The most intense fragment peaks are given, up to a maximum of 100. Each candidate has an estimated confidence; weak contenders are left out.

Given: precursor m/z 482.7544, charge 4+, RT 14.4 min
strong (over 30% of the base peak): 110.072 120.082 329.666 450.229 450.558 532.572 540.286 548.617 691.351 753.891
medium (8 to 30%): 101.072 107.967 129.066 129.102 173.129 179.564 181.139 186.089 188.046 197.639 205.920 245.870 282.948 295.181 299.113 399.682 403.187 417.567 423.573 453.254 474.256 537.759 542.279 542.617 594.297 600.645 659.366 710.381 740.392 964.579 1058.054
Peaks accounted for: [(181.139, "y1"), (453.254, "y4"), (540.286, "y5"), (740.392, "y7"), (710.381, "y13++"), (753.891, "y14++"), (548.617, "y15+++"), (600.645, "y17+++"), (129.066, "b2"), (186.089, "b3"), (101.072, "a2"), (110.072, "imm. H")]
Candidate sequences:
- GAGVHSGER[+6.0201]PPHSLSSNAR[+6.0201], high, 99%
Modifications: a heavy SILAC label on R9 and a heavy SILAC label on R19
Chemical formula: C66[13C]12H126N30O27
Intensity explained: 41%
Bonds covered: 9 of 18
From protein: N-alpha-acetyltransferase 30 (NAA30, Q147X3)
Protein positions: 129-147
Measured neutral mass: 1926.988 Da
Stretches of unproven order: G1-A2, G7-H12, S13-L14, S16-A18

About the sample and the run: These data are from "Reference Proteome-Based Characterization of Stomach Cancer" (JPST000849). Organism of origin: Homo sapiens. Gastric cancer cell lysates mixed with a heavy SILAC-labelled reference proteome, digested, peptides fractionated, and fractions analysed by LC-MS/MS on a Q Exactive. Digest: trypsin. Which instrument and fragmentation? Q Exactive and HCD.